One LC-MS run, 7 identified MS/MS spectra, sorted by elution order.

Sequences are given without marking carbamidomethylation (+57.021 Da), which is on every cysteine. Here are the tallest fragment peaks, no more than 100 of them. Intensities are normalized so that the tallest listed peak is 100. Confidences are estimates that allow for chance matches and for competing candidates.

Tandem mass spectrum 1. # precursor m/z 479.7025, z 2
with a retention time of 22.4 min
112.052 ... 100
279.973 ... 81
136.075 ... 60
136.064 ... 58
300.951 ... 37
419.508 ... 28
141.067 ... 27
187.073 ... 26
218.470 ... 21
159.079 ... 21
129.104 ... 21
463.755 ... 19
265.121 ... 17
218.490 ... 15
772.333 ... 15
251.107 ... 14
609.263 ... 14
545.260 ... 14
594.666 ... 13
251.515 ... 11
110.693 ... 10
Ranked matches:
#1 ADYEADM[Oxidation]K	0.90
Peak identities: 136.075 imm Y, 159.079 a2, 187.073 b2, 545.260 y5-CH4SO, 609.263 y5, 772.333 y6

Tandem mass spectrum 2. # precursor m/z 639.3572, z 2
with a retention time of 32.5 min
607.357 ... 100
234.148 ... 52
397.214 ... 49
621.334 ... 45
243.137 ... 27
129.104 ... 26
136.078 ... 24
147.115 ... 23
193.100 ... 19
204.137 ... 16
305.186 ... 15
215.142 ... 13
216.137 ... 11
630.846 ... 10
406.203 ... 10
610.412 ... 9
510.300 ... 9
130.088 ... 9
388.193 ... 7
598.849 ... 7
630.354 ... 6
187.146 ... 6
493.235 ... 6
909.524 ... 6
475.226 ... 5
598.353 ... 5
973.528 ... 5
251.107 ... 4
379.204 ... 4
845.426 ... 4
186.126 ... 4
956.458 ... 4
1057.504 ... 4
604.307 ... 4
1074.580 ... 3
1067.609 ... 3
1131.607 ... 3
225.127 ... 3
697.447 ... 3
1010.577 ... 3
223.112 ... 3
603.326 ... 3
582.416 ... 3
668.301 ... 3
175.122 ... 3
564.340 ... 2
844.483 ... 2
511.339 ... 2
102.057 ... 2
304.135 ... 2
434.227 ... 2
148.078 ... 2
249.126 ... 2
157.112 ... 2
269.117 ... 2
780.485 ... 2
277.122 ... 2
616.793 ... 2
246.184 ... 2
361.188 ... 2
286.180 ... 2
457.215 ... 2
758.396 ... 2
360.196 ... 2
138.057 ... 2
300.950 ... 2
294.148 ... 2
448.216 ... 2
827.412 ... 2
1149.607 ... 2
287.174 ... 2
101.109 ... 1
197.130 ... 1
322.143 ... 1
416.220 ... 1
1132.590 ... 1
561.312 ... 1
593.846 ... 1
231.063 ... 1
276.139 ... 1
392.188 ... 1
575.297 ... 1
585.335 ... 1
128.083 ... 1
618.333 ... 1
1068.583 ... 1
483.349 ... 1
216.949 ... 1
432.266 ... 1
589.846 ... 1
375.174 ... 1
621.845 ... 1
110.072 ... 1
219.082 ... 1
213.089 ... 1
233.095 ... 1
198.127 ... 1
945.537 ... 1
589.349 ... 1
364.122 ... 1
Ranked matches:
#1 RIGALVSM[Oxidation]ETGK	0.99
Peak identities: 101.109 imm K, 102.057 imm E, 129.104 y1-H2O, 130.088 y1-NH3, 147.115 y1, 186.126 y2-H2O, 204.137 y2, 287.174 y3-H2O, 305.186 y3, 416.220 y4-H2O, 434.227 y4, 483.349 a5, 511.339 b5, 582.416 a6, 604.307 y6-CH4SO, 607.357 parent-CH4SO²⁺, 610.412 b6, 630.354 parent-H2O²⁺, 630.846 parent-NH3²⁺, 668.301 y6, 697.447 b7, 780.485 b8-CH4SO, 844.483 b8, 909.524 b9-CH4SO, 945.537 a9, 973.528 b9, 1010.577 b10-CH4SO, 1074.580 b10, 1131.607 b11

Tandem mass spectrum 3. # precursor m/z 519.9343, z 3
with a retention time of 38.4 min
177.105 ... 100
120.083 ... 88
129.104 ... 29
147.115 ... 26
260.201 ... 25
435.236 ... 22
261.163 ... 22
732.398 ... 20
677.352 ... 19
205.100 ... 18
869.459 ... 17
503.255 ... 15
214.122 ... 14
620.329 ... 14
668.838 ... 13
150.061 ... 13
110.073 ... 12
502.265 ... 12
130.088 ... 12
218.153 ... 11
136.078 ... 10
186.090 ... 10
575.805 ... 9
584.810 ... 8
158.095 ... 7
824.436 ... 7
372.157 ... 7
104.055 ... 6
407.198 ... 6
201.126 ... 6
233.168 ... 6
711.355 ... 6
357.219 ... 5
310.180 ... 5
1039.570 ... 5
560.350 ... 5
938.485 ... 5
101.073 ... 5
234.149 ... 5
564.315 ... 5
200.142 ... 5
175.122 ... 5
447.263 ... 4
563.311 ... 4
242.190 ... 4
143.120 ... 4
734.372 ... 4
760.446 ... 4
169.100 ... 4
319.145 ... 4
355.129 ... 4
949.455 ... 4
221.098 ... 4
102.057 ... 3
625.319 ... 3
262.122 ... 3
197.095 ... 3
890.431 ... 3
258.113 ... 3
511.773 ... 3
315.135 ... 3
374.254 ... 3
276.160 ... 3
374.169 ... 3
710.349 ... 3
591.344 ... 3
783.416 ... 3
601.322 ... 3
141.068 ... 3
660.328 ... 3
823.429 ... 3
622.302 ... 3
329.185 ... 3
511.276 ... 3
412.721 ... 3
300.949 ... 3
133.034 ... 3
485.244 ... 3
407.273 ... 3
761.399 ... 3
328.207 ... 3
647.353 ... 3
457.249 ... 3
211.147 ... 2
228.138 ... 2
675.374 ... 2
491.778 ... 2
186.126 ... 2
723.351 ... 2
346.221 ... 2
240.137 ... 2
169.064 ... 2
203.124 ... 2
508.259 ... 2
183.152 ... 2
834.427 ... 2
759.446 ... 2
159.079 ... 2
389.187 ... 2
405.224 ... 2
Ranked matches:
#1 GFNAEGIHGDLTQAK	0.99
Peak identities: 101.073 imm Q, 102.057 imm E, 110.073 imm H, 120.083 imm F, 129.104 y1-H2O, 130.088 y1-NH3, 147.115 y1, 158.095 int. NA-CO, 177.105 a2, 186.090 int. NA, 200.142 y2-H2O, 201.126 y2-NH3, 205.100 b2, 218.153 y2, 258.113 int. AEG, 262.122 int. FN, 315.135 int. NAE, 319.145 b3, 329.185 y3-NH3, 372.157 int. NAEG, 435.236 y8²⁺, 447.263 y4, 491.778 y9²⁺, 511.773 y10-NH3²⁺, 560.350 y5, 575.805 y11-H2O²⁺, 584.810 y11²⁺, 620.329 y12²⁺, 668.838 y13-NH3²⁺, 675.374 y6, 677.352 y13²⁺, 732.398 y7, 869.459 y8, 1039.570 y10

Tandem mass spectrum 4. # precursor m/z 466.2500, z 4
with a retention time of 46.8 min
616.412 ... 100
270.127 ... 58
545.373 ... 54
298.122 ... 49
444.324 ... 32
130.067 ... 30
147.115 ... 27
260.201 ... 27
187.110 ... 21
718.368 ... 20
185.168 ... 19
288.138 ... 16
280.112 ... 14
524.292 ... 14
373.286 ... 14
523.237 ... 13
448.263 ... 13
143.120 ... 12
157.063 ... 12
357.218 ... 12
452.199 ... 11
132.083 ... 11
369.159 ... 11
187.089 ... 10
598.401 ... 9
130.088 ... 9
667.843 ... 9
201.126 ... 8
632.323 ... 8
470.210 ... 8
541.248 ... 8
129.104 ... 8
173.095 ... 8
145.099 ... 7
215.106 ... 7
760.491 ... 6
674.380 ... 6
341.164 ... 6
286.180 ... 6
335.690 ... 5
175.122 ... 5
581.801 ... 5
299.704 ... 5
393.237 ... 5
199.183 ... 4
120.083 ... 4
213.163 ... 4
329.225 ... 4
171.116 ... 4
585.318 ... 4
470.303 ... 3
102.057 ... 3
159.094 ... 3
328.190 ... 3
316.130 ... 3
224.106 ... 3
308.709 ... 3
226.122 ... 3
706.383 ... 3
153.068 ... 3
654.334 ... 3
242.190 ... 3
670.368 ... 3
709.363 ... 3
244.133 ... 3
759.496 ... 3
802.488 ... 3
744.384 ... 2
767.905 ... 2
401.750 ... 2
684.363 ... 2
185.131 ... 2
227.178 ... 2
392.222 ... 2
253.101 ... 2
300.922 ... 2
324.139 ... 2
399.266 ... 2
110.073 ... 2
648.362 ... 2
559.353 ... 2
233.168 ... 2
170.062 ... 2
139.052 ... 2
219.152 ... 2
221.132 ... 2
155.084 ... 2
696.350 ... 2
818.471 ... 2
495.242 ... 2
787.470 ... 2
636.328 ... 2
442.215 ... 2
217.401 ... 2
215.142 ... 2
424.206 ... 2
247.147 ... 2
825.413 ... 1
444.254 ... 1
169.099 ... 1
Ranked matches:
#1 LVDVTATDFRPFSTHR	0.90
Peak identities: 110.073 imm H, 120.083 imm F, 175.122 y1, 185.168 a2, 213.163 b2, 328.190 b3, 524.292 y8²⁺, 581.801 y9²⁺, 632.323 y10²⁺, 667.843 y11²⁺, 709.363 y12-H2O²⁺, 718.368 y12²⁺, 744.384 y6, 767.905 y13²⁺, 825.413 y14²⁺

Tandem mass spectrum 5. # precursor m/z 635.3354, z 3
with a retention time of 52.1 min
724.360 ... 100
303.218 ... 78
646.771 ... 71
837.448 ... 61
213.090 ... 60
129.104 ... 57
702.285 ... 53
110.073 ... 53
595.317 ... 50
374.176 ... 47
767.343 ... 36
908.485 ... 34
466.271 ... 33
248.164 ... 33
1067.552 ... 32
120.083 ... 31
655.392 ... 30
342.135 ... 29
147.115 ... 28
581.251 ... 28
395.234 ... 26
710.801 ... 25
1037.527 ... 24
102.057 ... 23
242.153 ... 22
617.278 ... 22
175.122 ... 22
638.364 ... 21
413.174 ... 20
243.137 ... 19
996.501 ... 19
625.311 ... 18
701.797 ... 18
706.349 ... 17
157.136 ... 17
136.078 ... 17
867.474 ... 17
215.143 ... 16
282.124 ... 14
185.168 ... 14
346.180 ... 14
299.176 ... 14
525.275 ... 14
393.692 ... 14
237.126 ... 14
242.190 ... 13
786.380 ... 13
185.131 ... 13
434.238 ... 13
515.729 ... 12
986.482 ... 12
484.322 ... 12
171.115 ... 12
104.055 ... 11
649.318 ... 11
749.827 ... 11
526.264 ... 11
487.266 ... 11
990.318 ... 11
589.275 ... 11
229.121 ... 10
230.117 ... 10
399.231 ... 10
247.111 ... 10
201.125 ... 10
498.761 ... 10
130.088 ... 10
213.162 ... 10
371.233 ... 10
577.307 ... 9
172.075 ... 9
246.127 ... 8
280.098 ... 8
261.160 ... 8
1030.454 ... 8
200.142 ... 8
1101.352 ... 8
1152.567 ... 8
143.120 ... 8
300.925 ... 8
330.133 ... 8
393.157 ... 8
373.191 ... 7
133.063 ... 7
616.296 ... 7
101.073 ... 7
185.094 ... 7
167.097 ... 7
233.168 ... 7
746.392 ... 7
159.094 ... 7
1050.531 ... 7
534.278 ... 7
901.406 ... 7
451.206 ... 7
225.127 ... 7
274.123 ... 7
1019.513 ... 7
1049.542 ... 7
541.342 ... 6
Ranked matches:
#1 LKELGNPDEALEEAFTK	0.99
Peak identities: 102.057 imm E, 120.083 imm F, 129.104 y1-H2O, 130.088 y1-NH3, 147.115 y1, 225.127 y4-NH3²⁺, 242.190 b2, 248.164 y2, 330.133 int. EEA, 342.135 int. PDE, 371.233 b3, 395.234 y3, 413.174 int. PDEA, 434.238 b8²⁺, 466.271 y4, 484.322 b4, 498.761 b9²⁺, 525.275 b10-H2O²⁺, 534.278 b10²⁺, 541.342 b5, 577.307 y5-H2O, 595.317 y5, 625.311 y11²⁺, 638.364 b6-NH3, 655.392 b6, 706.349 y6-H2O, 724.360 y6, 837.448 y7, 867.474 b8, 908.485 y8, 1019.513 y9-H2O, 1037.527 y9, 1049.542 b10-H2O, 1050.531 b10-NH3, 1067.552 b10, 1152.567 y10

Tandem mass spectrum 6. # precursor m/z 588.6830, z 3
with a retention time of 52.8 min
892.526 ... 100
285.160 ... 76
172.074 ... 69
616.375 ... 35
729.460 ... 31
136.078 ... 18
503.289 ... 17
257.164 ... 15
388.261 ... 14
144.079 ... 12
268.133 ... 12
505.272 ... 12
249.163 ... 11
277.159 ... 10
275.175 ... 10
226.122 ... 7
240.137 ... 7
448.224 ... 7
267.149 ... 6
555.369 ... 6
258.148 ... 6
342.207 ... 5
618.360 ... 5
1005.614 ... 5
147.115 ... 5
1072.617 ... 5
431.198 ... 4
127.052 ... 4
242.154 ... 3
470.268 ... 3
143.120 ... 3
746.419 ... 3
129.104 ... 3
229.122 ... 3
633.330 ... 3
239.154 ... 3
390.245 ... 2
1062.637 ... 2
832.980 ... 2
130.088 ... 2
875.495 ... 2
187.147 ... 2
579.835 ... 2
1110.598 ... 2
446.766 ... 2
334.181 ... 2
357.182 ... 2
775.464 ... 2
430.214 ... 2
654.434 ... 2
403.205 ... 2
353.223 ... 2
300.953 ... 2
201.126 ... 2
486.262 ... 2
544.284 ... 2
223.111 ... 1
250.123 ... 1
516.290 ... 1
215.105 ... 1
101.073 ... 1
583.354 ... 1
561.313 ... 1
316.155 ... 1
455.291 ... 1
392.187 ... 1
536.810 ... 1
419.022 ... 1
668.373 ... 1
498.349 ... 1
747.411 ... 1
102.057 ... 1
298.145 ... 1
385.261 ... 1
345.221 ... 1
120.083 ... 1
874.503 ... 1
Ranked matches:
#1 VDEIRPLASEVGILPR	0.90
Peak identities: 102.057 imm E, 215.105 b2, 316.155 a3, 385.261 y3, 498.349 y4, 555.369 y5, 654.434 y6, 775.464 y14²⁺, 832.980 y15²⁺, 1110.598 b10
Another precursor seems to contribute: NGIYIIDLQK, charge 2, m/z 588.84; its peaks: 147.115 y1, 172.074 b2, 275.175 y2, 285.160 b3, 388.261 y3, 448.224 b4, 503.289 y4, 561.313 b5, 616.375 y5, 729.460 y6, 892.526 y7, 1005.614 y8, 1062.637 y9

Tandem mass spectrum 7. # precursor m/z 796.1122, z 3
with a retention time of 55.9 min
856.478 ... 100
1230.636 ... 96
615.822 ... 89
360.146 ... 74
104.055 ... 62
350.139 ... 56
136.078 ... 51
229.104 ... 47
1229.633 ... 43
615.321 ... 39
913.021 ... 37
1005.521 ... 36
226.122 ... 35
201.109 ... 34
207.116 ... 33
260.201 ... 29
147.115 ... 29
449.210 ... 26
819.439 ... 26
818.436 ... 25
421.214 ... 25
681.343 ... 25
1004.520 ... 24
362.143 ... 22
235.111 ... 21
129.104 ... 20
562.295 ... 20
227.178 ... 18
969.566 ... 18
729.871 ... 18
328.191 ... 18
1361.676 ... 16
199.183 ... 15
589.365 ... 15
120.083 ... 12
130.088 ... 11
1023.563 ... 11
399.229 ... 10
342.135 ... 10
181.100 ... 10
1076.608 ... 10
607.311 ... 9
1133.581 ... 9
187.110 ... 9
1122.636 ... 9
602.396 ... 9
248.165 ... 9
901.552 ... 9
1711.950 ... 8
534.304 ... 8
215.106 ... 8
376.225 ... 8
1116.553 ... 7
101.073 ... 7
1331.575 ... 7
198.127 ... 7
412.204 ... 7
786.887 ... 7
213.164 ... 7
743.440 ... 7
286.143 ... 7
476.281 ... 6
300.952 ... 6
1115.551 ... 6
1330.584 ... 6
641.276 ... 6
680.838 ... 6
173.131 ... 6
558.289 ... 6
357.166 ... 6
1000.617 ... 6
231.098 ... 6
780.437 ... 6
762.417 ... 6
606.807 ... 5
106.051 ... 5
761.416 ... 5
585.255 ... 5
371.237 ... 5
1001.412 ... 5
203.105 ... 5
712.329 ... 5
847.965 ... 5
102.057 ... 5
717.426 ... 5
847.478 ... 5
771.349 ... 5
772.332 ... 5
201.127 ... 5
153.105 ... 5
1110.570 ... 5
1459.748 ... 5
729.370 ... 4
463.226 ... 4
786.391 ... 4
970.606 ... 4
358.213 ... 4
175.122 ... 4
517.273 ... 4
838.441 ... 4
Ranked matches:
#1 YADVIIPEGGENKVAIDLLQTK	0.99
Peak identities: 101.073 imm Q, 102.057 imm E, 129.104 y1-H2O, 130.088 y1-NH3, 136.078 imm Y, 147.115 y1, 207.116 a2, 235.111 b2, 248.165 y2, 286.143 int. ADV, 328.191 int. DVI, 350.139 b3, 358.213 y3-H2O, 376.225 y3, 399.229 int. ADVI, 421.214 a4, 449.210 b4, 534.304 a5, 562.295 b5, 602.396 y5, 717.426 y6, 847.478 y16-H2O²⁺, 847.965 y16-NH3²⁺, 856.478 y16²⁺, 901.552 y8, 913.021 y17²⁺, 969.566 y18²⁺, 1000.617 y9, 1076.608 y20²⁺, 1711.950 y16
Another precursor seems to contribute: MPMPQWGGDLSELK, charge 2, m/z 794.89; its peaks: 229.104 b2, 260.201 y2, 360.146 b3, 476.281 y4, 589.365 y5, 761.416 y7, 771.349 b6, 818.436 y8, 1004.520 y9, 1229.633 y11

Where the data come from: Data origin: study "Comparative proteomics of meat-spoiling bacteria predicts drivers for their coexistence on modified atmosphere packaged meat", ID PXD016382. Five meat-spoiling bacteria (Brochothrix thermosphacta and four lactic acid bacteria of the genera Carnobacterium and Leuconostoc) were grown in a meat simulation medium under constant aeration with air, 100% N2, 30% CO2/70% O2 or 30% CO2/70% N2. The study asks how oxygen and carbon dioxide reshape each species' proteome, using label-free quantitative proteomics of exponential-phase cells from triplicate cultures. Experimental condition: material: bacterial cells; medium: meat simulation medium; time: exponential growth phase. The digest was prepared with trypsin. Precursors were fragmented using HCD; instrument: Q Exactive HF-X.